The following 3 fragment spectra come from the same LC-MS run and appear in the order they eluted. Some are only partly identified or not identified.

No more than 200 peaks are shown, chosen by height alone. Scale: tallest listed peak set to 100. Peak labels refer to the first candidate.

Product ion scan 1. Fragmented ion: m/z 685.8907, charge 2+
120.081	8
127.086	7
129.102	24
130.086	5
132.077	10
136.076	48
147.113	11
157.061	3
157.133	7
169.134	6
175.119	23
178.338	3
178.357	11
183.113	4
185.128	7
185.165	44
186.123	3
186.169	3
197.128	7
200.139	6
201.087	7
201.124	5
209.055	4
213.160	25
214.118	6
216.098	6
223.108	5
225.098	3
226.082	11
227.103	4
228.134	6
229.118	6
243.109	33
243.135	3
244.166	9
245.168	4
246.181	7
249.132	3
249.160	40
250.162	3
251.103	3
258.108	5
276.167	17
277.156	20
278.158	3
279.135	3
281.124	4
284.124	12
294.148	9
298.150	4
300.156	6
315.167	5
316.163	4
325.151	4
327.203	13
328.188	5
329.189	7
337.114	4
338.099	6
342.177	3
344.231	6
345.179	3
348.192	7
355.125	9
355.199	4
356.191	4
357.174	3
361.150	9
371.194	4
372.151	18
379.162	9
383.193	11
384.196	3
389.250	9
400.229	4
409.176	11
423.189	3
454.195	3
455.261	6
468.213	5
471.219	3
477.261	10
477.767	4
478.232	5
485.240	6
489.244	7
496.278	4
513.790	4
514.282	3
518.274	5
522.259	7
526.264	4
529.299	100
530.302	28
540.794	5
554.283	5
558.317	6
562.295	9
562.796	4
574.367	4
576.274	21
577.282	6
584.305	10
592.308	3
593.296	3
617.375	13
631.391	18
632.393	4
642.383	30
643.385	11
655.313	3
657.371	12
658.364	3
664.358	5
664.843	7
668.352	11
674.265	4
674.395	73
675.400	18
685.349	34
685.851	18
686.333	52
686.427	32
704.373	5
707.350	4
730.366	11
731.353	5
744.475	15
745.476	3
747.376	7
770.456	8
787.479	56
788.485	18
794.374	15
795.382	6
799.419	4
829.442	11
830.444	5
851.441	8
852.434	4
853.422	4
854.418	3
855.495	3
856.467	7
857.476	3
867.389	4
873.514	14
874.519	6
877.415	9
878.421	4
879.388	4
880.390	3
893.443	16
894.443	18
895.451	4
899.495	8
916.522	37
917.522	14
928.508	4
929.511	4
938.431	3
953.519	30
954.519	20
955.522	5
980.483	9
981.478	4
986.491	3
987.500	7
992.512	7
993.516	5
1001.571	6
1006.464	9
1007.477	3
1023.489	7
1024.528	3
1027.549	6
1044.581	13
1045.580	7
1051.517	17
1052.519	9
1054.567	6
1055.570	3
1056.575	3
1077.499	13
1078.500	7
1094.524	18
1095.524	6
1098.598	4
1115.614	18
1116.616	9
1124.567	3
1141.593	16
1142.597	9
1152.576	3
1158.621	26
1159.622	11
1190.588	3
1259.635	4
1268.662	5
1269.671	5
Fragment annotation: {"175.12": "y1", "185.17": "a2", "186.17": "a2 M+1", "213.16": "b2", "228.13": "LGG internal", "276.17": "y2", "300.16": "ELG internal", "327.20": "b3", "329.19": "y6-17^2", "342.18": "VNQ internal", "371.19": "QEL internal", "372.15": "NQE internal", "389.25": "y3", "455.26": "b4", "471.22": "VNQE internal", "513.79": "y9-18^2", "514.28": "y9-17^2", "584.31": "b5", "617.38": "y5", "657.37": "y6-17", "674.40": "y6", "675.40": "y6 M+1", "770.46": "y7-17", "787.48": "y7", "788.49": "y7 M+1", "899.50": "y8-17", "916.52": "y8", "917.52": "y8 M+1", "1027.55": "y9-17", "1044.58": "y9", "1045.58": "y9 M+1", "1141.59": "y10-17", "1142.60": "y10-17 M+1", "1158.62": "y10", "1159.62": "y10 M+1"}
Proposed sequence: IVNQELGGK[Carbamyl]ITR
Certainty: 90%
Next best: none found

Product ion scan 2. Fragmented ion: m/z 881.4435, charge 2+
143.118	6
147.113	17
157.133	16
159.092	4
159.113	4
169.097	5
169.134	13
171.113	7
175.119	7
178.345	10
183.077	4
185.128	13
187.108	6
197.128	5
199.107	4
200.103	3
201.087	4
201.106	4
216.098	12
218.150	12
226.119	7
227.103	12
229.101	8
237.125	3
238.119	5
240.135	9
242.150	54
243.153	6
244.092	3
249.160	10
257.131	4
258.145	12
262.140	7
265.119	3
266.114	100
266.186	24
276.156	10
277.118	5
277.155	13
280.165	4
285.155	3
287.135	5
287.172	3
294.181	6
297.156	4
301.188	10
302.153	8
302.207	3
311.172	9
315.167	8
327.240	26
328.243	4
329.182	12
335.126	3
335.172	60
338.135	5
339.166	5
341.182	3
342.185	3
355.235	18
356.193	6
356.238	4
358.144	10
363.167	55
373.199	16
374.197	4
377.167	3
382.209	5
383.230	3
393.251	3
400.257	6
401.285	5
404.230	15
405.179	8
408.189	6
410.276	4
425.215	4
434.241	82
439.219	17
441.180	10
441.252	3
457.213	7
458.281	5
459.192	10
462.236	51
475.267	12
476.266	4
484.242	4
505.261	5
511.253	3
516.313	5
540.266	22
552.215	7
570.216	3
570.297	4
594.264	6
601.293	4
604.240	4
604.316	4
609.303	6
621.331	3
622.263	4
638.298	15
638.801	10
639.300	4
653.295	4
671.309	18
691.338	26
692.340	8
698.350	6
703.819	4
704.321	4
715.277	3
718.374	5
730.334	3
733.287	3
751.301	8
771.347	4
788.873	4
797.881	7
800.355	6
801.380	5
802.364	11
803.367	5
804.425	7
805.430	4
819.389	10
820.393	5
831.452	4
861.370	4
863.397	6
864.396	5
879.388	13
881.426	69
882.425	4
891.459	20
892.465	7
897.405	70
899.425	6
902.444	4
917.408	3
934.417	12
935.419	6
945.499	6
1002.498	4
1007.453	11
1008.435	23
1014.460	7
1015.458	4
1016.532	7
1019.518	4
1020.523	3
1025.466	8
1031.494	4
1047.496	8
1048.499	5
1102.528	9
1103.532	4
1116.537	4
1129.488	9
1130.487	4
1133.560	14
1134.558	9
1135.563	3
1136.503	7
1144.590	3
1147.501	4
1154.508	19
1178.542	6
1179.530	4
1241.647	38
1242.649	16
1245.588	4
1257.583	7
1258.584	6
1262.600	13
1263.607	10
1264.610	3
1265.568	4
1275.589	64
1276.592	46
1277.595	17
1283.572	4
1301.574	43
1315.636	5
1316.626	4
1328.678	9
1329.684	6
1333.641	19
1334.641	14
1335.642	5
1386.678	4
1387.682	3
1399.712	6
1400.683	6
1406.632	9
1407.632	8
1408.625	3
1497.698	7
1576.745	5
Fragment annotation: {"175.12": "y1", "335.17": "a3", "363.17": "b3", "401.29": "y3", "516.31": "y4", "621.33": "y11^2", "718.37": "y6", "800.36": "b8-17", "831.45": "y7", "945.50": "y8", "1016.53": "y9", "1144.59": "y10", "1241.65": "y11", "1242.65": "y11 M+1", "1328.68": "y12", "1329.68": "y12 M+1", "1399.71": "y13"}
Proposed sequence: FSQASPQANLSDDLIR
Certainty: 90%
Next best: none found
Another precursor seems to contribute: VSAGLAENQSLSEAWAK, 2+, precursor 880.94. Ions: y1 147.11, b2 187.11, y2 218.15, b3 258.15, b4 315.17, y3 404.23, y4 475.27, y6 691.34, y7 804.43, y8 891.46, y9 1019.52, y10 1133.56, y11 1262.60, y12 1333.64

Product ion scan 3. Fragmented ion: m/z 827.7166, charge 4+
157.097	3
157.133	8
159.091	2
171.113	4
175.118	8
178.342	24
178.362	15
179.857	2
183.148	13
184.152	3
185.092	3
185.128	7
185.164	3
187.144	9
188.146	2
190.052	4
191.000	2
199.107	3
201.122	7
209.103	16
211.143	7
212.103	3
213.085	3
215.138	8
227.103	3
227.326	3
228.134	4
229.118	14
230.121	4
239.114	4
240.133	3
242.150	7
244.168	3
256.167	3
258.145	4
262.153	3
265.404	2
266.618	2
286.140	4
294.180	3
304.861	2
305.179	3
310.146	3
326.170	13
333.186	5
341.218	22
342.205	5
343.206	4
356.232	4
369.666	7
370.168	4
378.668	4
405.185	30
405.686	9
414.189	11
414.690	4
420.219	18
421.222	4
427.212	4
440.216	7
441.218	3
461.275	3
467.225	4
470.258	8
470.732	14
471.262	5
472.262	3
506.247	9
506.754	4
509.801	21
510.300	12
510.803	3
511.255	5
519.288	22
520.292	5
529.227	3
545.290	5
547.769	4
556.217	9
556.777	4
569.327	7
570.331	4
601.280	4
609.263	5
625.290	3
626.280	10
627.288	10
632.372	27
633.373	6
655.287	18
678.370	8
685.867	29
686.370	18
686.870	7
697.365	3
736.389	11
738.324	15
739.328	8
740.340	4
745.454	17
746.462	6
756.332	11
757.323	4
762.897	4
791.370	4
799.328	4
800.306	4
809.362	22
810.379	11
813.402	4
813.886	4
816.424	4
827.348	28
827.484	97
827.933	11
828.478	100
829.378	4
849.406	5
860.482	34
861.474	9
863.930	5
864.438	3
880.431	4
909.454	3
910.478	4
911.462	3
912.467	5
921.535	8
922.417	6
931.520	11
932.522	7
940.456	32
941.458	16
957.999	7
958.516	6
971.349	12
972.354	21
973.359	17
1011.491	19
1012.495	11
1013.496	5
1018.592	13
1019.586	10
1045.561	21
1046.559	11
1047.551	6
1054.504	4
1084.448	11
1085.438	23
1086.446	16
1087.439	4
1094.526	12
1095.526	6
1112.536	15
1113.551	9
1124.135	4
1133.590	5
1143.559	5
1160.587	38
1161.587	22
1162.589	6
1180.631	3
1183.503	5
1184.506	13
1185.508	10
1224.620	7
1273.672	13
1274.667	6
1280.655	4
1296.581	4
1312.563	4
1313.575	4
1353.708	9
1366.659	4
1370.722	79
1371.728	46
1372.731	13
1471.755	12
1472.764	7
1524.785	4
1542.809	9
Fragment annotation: none made
Proposed sequence: no peptide assigned

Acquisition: The biological material was derived from Arabidopsis thaliana. Sample details: material: whole seedlings; time: 11 days old. Enzyme used for proteolysis: trypsin. Fragmentation was carried out by HCD, with Orbitrap Fusion Lumos as the instrument.